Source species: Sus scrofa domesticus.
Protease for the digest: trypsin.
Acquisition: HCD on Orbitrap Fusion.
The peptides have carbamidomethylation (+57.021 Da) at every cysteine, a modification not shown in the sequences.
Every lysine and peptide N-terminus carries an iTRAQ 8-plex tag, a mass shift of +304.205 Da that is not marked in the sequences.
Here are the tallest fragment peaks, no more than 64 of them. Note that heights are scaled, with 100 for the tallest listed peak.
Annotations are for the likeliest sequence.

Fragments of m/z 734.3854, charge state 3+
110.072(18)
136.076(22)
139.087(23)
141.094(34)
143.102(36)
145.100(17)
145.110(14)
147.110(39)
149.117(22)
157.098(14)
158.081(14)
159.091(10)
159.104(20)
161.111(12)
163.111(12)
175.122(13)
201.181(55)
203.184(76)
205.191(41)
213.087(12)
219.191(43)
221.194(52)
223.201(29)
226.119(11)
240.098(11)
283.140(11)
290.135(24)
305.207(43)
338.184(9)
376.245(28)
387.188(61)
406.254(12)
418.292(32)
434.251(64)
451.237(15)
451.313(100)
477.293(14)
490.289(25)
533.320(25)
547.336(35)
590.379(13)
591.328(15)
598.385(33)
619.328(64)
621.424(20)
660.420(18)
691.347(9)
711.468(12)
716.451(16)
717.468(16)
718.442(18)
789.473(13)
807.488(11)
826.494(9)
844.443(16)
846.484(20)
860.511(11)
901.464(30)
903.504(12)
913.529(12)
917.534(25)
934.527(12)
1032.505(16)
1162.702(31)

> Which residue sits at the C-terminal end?
Lysine, written K.

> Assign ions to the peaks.
451.313 y1 +K; 598.385 y2 +F; 711.468 y3 +L; 826.494 y4 +D; 913.529 y5 +S; 376.245 b1 +A; 490.289 b2 +N; 619.328 b3 +E; 844.443 b5 +PQ; 901.464 b6 +G; 1032.505 b7 +M; 283.140 internal PQG

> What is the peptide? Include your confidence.
#1 ANEPQGMQQSDLFK (secure, 99%)
Probably mixed in: EIIADGLK (2+), giving 547.336 b2; 621.424 y3; 660.420 b3; 807.488 y5; 846.484 b5; 903.504 b6